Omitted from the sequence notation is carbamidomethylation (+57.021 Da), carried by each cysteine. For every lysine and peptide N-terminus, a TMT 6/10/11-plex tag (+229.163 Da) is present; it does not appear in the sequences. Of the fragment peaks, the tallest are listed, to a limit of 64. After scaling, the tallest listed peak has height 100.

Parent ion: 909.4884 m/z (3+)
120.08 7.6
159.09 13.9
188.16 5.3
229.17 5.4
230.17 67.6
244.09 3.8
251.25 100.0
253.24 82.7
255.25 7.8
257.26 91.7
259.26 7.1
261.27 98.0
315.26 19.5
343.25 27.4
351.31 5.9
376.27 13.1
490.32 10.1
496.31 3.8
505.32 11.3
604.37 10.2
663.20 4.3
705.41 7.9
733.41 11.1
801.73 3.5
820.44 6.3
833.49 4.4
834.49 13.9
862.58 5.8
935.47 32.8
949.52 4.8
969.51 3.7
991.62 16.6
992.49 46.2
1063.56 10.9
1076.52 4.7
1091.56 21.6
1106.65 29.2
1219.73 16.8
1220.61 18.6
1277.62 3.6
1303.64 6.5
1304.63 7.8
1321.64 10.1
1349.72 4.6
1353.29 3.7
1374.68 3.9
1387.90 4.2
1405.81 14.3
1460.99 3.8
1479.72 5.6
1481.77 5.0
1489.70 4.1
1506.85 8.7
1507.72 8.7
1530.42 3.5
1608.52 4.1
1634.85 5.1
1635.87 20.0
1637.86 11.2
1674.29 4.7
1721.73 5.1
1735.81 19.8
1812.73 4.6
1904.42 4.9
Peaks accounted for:
376.27,y1
505.32,y2
862.58,y3
991.62,y4
496.31,y4++
1106.65,y5
1219.73,y6
1405.81,y7
1506.85,y8
343.25,b1
490.32,b2
604.37,b3
733.41,b4
820.44,b5
935.47,b6
992.49,b7
1091.56,b8
1220.61,b9
1321.64,b10
1507.72,b11
1303.64,b10-H2O
1304.63,b10-NH3
1489.70,b11-H2O
315.26,a1
705.41,a4
1063.56,a8
1479.72,a11
244.09,internal NE
120.08,F immonium
159.09,W immonium
230.17,whole tag
Match: LFNESDGVETWIDEKEK
Conf.: secure
Modifications: only the fixed ones
Formula: C114[13C]12H195N24[15N]3O39
Precursor error: +0.5 ppm
Share of listed intensity explained: 46%
Bond coverage: 16 of 16
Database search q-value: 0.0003
Protein match: Spectrin beta chain (MGAL_10B079156, A0A8B6DFL6)
Protein positions: 853-869
Protein's organism: Mytilus galloprovincialis
Neutral mass: 2725.443 Da
Residues whose order the peaks leave open: none

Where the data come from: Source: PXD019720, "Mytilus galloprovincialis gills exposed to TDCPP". Biological source: Mytilus galloprovincialis. Sample details: run type: fraction series; material: gills; mixed conditions: control, solvent control (acetone) and TDCPP 10 µg/L at 7 and 28 days; extract: high pH reversed-phase peptide fraction; fraction: fraction 4. Protease used: trypsin. Spectra were acquired on LTQ Orbitrap Elite.